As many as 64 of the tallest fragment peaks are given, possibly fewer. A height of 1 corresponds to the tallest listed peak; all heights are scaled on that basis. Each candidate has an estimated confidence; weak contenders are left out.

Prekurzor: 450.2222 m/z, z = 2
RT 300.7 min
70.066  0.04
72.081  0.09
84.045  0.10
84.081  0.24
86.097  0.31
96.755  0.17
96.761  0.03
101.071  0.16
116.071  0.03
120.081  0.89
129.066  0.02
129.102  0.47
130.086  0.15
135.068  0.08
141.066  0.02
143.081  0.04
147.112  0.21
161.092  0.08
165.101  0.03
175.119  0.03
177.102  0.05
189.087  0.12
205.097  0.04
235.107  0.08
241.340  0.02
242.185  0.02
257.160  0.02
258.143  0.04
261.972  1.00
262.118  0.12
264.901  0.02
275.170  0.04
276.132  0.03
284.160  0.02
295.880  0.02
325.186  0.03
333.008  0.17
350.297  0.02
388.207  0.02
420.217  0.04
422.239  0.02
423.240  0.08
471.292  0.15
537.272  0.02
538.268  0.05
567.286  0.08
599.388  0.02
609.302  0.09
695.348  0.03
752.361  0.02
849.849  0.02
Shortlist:
  FGGAFTGSR (confident, 99%)
Modified residues: none; Chemical formula: C40H58N12O12; Error: +0.1 ppm; Bond coverage: 6 of 8; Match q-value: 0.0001; From protein: glutamate carboxypeptidase II (TRIADDRAFT_64334, B3SAI0); Residues: 258-266
Marked peaks:
y1: 175.119
y4: 420.217
y5: 567.286
y7: 695.348
y8: 752.361
b2: 205.097
b3: 262.118
a2: 177.102
int GAF: 276.132
imm. F: 120.081

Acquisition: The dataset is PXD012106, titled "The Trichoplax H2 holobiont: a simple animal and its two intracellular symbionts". Species sampled: Trichoplax sp. H2. Sample conditions: material: whole animals. The protease used was trypsin. Mass spectrometer Q Exactive, fragmentation HCD.